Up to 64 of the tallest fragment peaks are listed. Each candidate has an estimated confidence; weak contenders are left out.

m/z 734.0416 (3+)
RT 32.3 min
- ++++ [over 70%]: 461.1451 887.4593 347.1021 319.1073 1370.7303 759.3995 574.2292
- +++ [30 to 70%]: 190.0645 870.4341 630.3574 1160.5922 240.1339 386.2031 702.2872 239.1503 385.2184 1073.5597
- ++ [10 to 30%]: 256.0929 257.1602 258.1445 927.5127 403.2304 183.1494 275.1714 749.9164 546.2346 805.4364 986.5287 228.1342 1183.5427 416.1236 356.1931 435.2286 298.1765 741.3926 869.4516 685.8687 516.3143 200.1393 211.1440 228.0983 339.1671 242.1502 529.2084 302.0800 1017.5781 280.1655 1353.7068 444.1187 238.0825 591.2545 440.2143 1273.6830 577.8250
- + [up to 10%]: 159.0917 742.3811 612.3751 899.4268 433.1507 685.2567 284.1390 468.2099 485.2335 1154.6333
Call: [+57.0215]-C[+57.0215]ENIQKPLSSVQENIQQK 60%; alternatively C[+57.0215]E[+57.0215]NIQKPLSSVQENIQQK 10%
The doubt is over which residue is modified.
Neutral mass: 2199.103 Da
Fragment annotation (best match):
- b3, 461.1451
- y7, 887.4593
- b2, 347.1021
- a2, 319.1073
- y12, 1370.7303
- y6, 759.3995
- b4, 574.2292
- a1, 190.0645
- y7-NH3, 870.4341
- y5, 630.3574
- y10, 1160.5922
- y3-NH3, 386.2031
- b5, 702.2872
- y3-H2O, 385.2184
- y9, 1073.5597
- y2-H2O, 257.1602
- y2-NH3, 258.1445
- y16²⁺, 927.5127
- y3, 403.2304
- int. PL-CO, 183.1494
- y2, 275.1714
- y13²⁺, 749.9164
- a4, 546.2346
- y14-NH3²⁺, 805.4364
- y8, 986.5287
- int. NI, 228.1342
- int. NIQ, 356.1931
- y7-H2O²⁺, 435.2286
- int. PLS, 298.1765
- y6-H2O, 741.3926
- y7-H2O, 869.4516
- y12²⁺, 685.8687
- y4, 516.3143
- int. NI-CO, 200.1393
- int. PL, 211.1440
- int. IQ, 242.1502
- int. PLS-H2O, 280.1655
- y12-NH3, 1353.7068
- b3-NH3, 444.1187
- y11, 1273.6830
- y6-NH3, 742.3811
- a3, 433.1507
- b5-NH3, 685.2567
- int. ENIQ, 485.2335

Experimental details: Biological source: Homo sapiens. Experimental condition: strain: HepG2; material: cells; genotype: overexpression of Flag/SBP-tagged PHF2; extract: anti-Flag affinity pull-down; treatment: bait: Flag/SBP-PHF2. Proteins were subjected to digestion with trypsin. Recorded with HCD fragmentation (instrument: Q Exactive).